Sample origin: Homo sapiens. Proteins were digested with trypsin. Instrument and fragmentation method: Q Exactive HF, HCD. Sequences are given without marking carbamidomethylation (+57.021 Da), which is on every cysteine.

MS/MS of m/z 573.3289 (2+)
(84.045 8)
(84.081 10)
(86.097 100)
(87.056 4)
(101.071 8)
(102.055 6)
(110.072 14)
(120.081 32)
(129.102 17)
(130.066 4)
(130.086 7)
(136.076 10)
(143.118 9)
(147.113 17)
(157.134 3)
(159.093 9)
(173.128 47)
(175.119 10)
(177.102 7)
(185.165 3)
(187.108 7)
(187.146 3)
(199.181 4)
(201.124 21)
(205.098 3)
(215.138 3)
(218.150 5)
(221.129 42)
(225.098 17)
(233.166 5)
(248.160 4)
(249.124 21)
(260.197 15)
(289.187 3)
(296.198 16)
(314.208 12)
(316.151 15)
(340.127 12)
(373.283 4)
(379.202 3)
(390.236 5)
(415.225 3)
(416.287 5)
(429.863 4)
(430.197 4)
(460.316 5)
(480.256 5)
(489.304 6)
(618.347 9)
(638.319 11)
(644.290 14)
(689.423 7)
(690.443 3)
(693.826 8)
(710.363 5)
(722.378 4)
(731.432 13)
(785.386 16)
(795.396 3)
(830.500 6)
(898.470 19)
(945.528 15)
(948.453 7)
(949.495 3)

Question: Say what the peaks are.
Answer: 147.113 is y1 +K | 260.197 is y2 +L | 416.287 is y4 +GV | 618.347 is y6 +SD | 731.432 is y7 +L | 830.500 is y8 +V | 945.528 is y9 +D | 201.124 is b2 +SL | 316.151 is b3 +D | 129.102 is y1-H2O | 130.086 is y1-NH3 | 173.128 is a2 | 84.081 is Imm-K-NH3 | 86.097 is Imm-L/I

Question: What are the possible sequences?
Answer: SLDVLSDGVLK - 99%